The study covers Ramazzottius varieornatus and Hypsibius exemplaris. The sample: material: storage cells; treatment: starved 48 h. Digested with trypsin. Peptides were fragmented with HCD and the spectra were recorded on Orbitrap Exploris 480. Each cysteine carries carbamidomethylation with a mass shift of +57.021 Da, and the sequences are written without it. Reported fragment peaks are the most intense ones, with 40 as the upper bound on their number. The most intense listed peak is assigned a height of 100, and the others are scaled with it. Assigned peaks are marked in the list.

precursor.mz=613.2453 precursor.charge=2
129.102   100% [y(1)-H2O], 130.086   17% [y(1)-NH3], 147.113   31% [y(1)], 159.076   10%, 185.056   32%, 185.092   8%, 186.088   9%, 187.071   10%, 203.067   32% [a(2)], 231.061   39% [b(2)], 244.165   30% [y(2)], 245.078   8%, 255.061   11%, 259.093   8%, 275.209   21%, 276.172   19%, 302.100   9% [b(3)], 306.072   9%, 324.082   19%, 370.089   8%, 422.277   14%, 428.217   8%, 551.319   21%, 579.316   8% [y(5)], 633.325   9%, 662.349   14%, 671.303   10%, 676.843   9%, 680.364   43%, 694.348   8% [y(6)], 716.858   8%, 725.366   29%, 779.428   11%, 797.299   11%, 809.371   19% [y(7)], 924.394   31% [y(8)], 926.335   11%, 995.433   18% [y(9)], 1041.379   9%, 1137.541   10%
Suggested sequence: DDADDDFSTPK
Est. probability: 0.99
Formula: C50H72N12O24
Theoretical neutral mass: 1224.4782 Da
Mass error: -1.8 ppm
Intensity explained: 47%
Bond coverage: 7 of 10
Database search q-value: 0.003
Source protein: Metalloendopeptidase (RvY_04440-1, A0A1D1UYF1)
Protein's organism: Ramazzottius varieornatus
Observed mass: 1224.476 Da
Residues whose order the peaks leave open: F7-T9